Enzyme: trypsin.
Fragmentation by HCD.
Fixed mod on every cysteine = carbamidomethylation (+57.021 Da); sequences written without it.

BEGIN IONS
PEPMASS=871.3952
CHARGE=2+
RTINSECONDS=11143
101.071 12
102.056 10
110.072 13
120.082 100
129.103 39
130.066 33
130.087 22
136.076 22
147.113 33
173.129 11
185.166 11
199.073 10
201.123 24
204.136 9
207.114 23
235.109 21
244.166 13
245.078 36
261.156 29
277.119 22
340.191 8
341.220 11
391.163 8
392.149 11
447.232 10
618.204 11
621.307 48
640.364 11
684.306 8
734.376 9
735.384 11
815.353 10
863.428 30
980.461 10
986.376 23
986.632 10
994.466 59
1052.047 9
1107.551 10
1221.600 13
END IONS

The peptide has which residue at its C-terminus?
K (lysine).

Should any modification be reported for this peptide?
No modifications to list.

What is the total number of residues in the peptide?
It has 15 residues.

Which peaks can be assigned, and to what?
147.113 [y1 +K] | 204.136 [y2 +G] | 261.156 [y3 +G] | 447.232 [y4 +W] | 621.307 [y6 +SS] | 734.376 [y7 +I] | 863.428 [y8 +E] | 994.466 [y9 +M] | 1107.551 [y10 +I] | 1221.600 [y11 +N] | 245.078 [b2 +ED] | 392.149 [b3 +F] | 129.103 [y1-H2O] | 130.087 [y1-NH3] | 618.204 [b5-NH3] | 102.056 [a1] | 173.129 [internal IS-CO] | 201.123 [internal IS] | 277.119 [internal FE] | 391.163 [internal FEN] | 120.082 [imm. F]

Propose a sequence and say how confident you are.
1) EDFENIMEISSWGGK	99%

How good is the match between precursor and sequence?
Referenced to the computed m/z of 871.3905, the error is +5.4 ppm.

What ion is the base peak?
m/z: 120.082 | Ion: imm. F | Description: the immonium ion of phenylalanine